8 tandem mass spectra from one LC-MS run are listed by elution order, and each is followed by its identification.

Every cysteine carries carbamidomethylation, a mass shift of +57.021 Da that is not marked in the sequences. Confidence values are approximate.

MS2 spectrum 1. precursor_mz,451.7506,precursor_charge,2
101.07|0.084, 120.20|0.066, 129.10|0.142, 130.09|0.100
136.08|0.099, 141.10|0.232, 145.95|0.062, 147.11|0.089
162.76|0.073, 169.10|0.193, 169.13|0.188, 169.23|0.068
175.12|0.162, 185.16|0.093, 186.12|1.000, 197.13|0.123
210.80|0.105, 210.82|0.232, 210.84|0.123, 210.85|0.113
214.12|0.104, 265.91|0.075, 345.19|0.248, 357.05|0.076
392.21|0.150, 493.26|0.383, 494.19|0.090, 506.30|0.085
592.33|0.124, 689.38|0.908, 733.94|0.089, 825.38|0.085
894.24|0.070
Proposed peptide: NVPVTTGSK
Conf.: 99%
Chemical formula: C38H67N11O14 | Share of listed intensity explained: 61%
Labelled peaks: 129.10 -> y1-H2O | 130.09 -> y1-NH3 | 147.11 -> y1 | 169.13 -> internal VP-CO | 186.12 -> a2 | 197.13 -> internal VP | 214.12 -> b2 | 345.19 -> y7^2+ | 392.21 -> y4 | 493.26 -> y5 | 592.33 -> y6 | 689.38 -> y7

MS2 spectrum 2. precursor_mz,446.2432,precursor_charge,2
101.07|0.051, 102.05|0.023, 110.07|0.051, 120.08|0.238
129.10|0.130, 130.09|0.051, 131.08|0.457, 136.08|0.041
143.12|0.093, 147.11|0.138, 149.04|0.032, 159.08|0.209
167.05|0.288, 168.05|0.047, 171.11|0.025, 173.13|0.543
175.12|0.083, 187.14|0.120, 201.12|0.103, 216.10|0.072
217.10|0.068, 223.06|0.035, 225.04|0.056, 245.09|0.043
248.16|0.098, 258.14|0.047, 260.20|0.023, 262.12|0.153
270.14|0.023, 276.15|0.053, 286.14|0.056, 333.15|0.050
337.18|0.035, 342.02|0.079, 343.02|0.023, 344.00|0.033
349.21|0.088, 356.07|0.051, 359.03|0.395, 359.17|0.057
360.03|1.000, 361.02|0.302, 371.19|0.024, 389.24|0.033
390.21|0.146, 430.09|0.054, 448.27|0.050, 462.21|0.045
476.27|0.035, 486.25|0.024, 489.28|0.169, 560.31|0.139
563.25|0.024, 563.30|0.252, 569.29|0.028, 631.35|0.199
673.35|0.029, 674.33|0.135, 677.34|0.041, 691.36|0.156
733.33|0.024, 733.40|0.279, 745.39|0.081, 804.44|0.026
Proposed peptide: SLQSSIEK
Conf.: 99%
Chemical formula: C37H66N10O15 | Share of listed intensity explained: 24%
Labelled peaks: 101.07 -> Imm-Q | 102.05 -> Imm-E | 129.10 -> y1-H2O | 130.09 -> y1-NH3 | 147.11 -> y1 | 173.13 -> a2 | 201.12 -> b2 | 258.14 -> y2-H2O | 276.15 -> y2 | 337.18 -> y6-H2O^2+ | 389.24 -> y3 | 476.27 -> y4 | 563.30 -> y5 | 673.35 -> y6-H2O | 674.33 -> y6-NH3 | 691.36 -> y6 | 804.44 -> y7

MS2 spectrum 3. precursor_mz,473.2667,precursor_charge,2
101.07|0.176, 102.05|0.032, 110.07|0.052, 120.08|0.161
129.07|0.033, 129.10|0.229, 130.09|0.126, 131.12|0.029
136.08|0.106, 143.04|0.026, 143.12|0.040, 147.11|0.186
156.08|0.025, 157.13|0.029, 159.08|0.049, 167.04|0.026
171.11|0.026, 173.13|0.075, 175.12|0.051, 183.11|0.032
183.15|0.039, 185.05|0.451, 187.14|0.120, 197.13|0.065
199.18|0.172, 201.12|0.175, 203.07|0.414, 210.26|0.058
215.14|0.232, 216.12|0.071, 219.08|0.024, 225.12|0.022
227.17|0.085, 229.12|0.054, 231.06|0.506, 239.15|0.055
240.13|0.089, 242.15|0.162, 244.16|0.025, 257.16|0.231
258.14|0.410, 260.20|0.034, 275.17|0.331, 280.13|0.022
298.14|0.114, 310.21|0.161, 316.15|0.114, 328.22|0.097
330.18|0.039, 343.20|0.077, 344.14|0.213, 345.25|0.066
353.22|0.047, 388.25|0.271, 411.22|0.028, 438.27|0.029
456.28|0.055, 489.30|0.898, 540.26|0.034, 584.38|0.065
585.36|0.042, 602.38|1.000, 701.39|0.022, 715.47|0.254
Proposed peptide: DDIITLQK
Conf.: 99%
Chemical formula: C41H72N10O15 | Share of listed intensity explained: 77%
Labelled peaks: 101.07 -> Imm-Q | 129.10 -> y1-H2O | 130.09 -> y1-NH3 | 147.11 -> y1 | 187.14 -> internal IT-CO | 197.13 -> internal IT-H2O | 199.18 -> internal II-CO | 201.12 -> internal DI-CO | 203.07 -> a2 | 215.14 -> internal IT | 227.17 -> internal II | 229.12 -> internal DI | 231.06 -> b2 | 242.15 -> internal LQ | 257.16 -> y2-H2O | 258.14 -> y2-NH3 | 275.17 -> y2 | 310.21 -> internal IIT-H2O | 316.15 -> a3 | 328.22 -> internal IIT | 343.20 -> internal TLQ | 344.14 -> b3 | 388.25 -> y3 | 456.28 -> internal ITLQ | 489.30 -> y4 | 540.26 -> b5-H2O | 584.38 -> y5-H2O | 585.36 -> y5-NH3 | 602.38 -> y5 | 715.47 -> y6

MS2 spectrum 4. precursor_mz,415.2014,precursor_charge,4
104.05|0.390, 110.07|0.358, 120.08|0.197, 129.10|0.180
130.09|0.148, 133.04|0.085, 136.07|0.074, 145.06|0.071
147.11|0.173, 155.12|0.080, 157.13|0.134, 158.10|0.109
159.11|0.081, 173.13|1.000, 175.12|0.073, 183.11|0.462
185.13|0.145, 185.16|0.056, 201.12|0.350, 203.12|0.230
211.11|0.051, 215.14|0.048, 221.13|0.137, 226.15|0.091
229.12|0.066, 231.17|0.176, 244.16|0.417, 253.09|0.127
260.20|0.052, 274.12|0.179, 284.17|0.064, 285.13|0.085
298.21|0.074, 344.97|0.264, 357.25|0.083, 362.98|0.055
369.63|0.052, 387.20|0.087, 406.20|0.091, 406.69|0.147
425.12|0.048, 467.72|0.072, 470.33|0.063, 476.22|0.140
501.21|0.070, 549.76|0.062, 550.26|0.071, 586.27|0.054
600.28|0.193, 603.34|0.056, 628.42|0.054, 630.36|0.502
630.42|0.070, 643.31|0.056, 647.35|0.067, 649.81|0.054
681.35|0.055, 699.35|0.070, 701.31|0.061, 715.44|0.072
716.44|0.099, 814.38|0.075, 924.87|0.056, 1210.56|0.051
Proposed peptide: EVMVTFHDIGMNHK
Conf.: 99%
Chemical formula: C72H112N20O21S2 | Share of listed intensity explained: 31%
Labelled peaks: 104.05 -> Imm-M | 110.07 -> Imm-H | 120.08 -> Imm-F | 129.10 -> y1-H2O | 130.09 -> y1-NH3 | 147.11 -> y1 | 201.12 -> a2 | 211.11 -> b2-H2O | 229.12 -> b2 | 284.17 -> y2 | 476.22 -> y8^2+ | 501.21 -> internal TFHD | 549.76 -> y9^2+ | 550.26 -> y9^2+ 13C | 586.27 -> y5 | 600.28 -> y10^2+ | 649.81 -> y11^2+ | 699.35 -> y6 | 814.38 -> y7

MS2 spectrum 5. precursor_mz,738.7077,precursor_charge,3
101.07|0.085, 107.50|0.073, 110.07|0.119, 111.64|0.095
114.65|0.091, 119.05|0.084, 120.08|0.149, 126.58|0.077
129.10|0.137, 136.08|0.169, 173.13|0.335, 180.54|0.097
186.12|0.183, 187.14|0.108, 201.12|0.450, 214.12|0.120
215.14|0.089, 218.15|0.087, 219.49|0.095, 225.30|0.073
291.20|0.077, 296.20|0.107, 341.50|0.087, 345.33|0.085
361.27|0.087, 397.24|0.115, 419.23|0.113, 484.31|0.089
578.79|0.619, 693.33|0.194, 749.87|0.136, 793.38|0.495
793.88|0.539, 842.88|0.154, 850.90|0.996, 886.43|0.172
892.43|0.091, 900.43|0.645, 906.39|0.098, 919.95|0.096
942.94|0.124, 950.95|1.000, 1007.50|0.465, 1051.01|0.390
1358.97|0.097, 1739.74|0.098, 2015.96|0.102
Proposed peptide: ISITVDSINDNRPPGSEFPR
Conf.: 99%
Chemical formula: C95H152N28O33 | Share of listed intensity explained: 71%
Labelled peaks: 120.08 -> Imm-F | 173.13 -> a2 | 187.14 -> internal IT-CO | 201.12 -> b2 | 215.14 -> internal IT | 296.20 -> b3-H2O | 397.24 -> b4-H2O | 419.23 -> y3 | 578.79 -> y10^2+ | 693.33 -> y12^2+ | 749.87 -> y13^2+ | 793.38 -> y14^2+ | 793.88 -> y14^2+ 13C | 850.90 -> y15^2+ | 886.43 -> y8 | 900.43 -> y16^2+ | 950.95 -> y17^2+ | 1007.50 -> y18^2+ | 1051.01 -> y19^2+

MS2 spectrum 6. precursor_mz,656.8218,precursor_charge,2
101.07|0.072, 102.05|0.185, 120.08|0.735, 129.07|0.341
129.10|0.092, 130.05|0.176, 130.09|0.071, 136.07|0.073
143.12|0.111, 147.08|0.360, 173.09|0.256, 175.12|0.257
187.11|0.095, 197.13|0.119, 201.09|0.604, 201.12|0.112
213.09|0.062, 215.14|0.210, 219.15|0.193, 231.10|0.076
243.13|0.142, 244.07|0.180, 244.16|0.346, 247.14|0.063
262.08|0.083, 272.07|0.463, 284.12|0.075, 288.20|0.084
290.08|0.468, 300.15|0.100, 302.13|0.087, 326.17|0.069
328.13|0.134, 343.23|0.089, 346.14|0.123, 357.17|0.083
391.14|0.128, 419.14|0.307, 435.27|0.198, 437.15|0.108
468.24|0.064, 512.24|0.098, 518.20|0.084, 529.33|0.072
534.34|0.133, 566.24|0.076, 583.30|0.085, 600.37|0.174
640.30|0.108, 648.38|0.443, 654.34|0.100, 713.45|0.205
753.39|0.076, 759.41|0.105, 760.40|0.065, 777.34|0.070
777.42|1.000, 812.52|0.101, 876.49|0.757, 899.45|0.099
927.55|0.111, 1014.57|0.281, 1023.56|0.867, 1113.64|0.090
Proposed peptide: ECFVENVFLR
Conf.: 99%
Chemical formula: C59H89N15O17S | Share of listed intensity explained: 52%
Labelled peaks: 102.05 -> a1 | 120.08 -> Imm-F | 175.12 -> y1 | 219.15 -> internal FV-CO | 247.14 -> internal FV | 262.08 -> a2 | 272.07 -> b2-H2O | 288.20 -> y2 | 290.08 -> b2 | 419.14 -> b3-H2O | 435.27 -> y3 | 437.15 -> b3 | 518.20 -> b4-H2O | 534.34 -> y4 | 648.38 -> y5 | 759.41 -> y6-H2O | 760.40 -> y6-NH3 | 777.42 -> y6 | 876.49 -> y7 | 1023.56 -> y8

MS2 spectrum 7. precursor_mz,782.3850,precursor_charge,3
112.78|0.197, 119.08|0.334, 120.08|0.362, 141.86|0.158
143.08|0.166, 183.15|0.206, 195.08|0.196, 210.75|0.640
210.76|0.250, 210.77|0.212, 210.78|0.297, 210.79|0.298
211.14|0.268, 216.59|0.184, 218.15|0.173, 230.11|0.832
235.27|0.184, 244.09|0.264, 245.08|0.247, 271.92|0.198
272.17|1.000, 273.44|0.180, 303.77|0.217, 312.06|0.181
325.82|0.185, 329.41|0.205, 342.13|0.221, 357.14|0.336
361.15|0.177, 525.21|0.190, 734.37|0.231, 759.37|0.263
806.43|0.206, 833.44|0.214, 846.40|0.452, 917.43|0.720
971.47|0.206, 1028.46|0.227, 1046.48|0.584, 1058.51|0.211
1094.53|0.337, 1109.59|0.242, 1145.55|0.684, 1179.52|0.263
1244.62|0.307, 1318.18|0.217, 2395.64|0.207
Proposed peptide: TQMNDLLDGLVVEASSGTHTTR
Conf.: 90%
Chemical formula: C96H161N29O37S | Share of listed intensity explained: 32%
Labelled peaks: 230.11 -> b2 | 361.15 -> b3 | 759.37 -> y7 | 846.40 -> y8 | 917.43 -> y9 | 1028.46 -> y10-H2O | 1046.48 -> y10 | 1058.51 -> y20^2+ | 1145.55 -> y11 | 1244.62 -> y12

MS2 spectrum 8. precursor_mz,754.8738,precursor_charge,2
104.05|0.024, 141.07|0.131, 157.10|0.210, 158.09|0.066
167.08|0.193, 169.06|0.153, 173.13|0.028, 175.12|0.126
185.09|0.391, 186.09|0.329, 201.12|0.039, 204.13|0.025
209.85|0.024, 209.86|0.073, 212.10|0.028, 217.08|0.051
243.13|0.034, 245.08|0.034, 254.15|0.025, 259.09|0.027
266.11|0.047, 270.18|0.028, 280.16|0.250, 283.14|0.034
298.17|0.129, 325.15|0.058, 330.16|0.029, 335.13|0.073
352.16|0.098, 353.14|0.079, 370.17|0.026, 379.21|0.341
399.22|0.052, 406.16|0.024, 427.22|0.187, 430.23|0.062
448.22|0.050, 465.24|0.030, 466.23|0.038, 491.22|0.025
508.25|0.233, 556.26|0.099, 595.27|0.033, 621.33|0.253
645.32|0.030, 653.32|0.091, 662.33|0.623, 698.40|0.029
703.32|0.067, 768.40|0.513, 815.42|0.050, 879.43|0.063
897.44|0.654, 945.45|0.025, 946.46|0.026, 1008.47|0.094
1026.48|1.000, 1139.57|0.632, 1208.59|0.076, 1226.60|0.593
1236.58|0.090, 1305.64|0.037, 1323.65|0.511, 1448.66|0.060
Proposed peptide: ANPSLEEFIEGFR
Conf.: 99%
Chemical formula: C68H101N17O22 | Share of listed intensity explained: 89%
Labelled peaks: 157.10 -> internal PS-CO | 158.09 -> a2 | 167.08 -> internal PS-H2O | 169.06 -> b2-NH3 | 173.13 -> internal SL-CO | 175.12 -> y1 | 185.09 -> internal PS | 186.09 -> b2 | 201.12 -> internal SL | 212.10 -> internal NP | 243.13 -> internal LE | 259.09 -> internal EE | 266.11 -> b3-NH3 | 280.16 -> internal PSL-H2O | 283.14 -> b3 | 298.17 -> internal PSL | 330.16 -> internal SLE | 352.16 -> b4-H2O | 353.14 -> b4-NH3 | 370.17 -> b4 | 379.21 -> y3 | 406.16 -> internal EEF | 427.22 -> internal PSLE | 465.24 -> b5-H2O | 466.23 -> b5-NH3 | 491.22 -> y4-NH3 | 508.25 -> y4 | 556.26 -> internal PSLEE | 595.27 -> b6-NH3 | 621.33 -> y5 | 653.32 -> y11-H2O^2+ | 662.33 -> y11^2+ | 703.32 -> internal PSLEEF | 768.40 -> y6 | 879.43 -> y7-H2O | 897.44 -> y7 | 1008.47 -> y8-H2O | 1026.48 -> y8 | 1139.57 -> y9 | 1208.59 -> y10-H2O | 1226.60 -> y10 | 1305.64 -> y11-H2O | 1323.65 -> y11
Probably mixed in: DEGWLAEHMMIMGLTNPEGK (3+), giving 204.13 -> y2 | 245.08 -> b2 | 430.23 -> y4 | 645.32 -> y6 | 815.42 -> y8 | 946.46 -> y9

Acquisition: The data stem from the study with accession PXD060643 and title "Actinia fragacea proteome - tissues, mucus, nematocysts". The sample was taken from Actinia fragacea. Experimental condition: extract: SDT buffer protein extract, trypsin digest. Digest: trypsin. Spectrometer: Q Exactive HF.